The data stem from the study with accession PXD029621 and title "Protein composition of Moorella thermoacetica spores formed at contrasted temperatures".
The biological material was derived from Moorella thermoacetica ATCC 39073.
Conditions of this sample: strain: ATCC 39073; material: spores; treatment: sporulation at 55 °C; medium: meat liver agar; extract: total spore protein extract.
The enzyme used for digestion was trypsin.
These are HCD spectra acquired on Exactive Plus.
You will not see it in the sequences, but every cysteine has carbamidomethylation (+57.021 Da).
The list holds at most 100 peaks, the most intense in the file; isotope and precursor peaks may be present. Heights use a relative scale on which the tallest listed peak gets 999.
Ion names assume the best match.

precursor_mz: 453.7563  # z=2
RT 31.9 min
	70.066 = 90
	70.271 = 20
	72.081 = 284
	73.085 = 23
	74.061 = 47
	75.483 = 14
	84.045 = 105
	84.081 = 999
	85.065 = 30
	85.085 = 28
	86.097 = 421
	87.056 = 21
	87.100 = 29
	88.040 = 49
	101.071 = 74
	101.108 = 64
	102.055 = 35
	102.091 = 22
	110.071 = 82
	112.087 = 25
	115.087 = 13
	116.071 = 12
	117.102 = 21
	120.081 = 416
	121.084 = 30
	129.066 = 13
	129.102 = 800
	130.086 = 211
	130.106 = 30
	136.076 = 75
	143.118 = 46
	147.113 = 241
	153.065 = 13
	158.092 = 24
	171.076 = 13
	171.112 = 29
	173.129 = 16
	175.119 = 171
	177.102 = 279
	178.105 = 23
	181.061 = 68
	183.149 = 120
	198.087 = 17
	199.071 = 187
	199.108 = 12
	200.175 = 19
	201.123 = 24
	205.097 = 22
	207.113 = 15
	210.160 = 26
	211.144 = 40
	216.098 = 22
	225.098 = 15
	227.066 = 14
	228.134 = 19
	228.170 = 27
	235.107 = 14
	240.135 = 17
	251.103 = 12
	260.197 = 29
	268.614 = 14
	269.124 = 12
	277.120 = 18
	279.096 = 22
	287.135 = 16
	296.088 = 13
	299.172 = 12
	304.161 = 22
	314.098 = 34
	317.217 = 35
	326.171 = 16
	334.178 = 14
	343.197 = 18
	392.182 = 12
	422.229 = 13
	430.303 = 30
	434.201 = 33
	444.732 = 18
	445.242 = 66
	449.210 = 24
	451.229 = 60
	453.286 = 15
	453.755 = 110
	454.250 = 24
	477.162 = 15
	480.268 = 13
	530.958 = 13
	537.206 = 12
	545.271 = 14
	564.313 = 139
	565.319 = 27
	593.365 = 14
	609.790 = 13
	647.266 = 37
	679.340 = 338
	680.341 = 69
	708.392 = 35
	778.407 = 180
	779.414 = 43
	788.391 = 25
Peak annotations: y1+ at 175.119; y2+ at 304.161; y3+ at 451.229; y4+ at 564.313; y5+ at 679.340; y6+ at 778.407; b2+ at 228.170; b3+ at 343.197; y1-NH3+ at 158.092; y2-NH3+ at 287.135; y3-NH3+ at 434.201; b2-H2O+ at 210.160; b2-NH3+ at 211.144; b3-NH3+ at 326.171; a1+ at 101.108; a2+ at 200.175; precursor-NH3++ at 445.242; precursor++ at 453.755; immonium V at 72.081; immonium E-H2O at 84.045; immonium K-NH3 at 84.081; immonium L/I at 86.097; immonium D at 88.040; immonium E at 102.055; immonium R-NH3 at 112.087; immonium F at 120.081; immonium V isotope at 73.085; immonium K-NH3 isotope at 85.085; immonium L/I isotope at 87.100; immonium F isotope at 121.084; y4+ isotope at 565.319; y5+ isotope at 680.341; y6+ isotope at 779.414
Best match: KVDIFER
Estimated confidence: confident, 99%
Could also be: n/a
Elemental formula: C41H67N11O12 | Calculated monoisotopic mass: 905.4971 Da | Order not shown by the fragments: none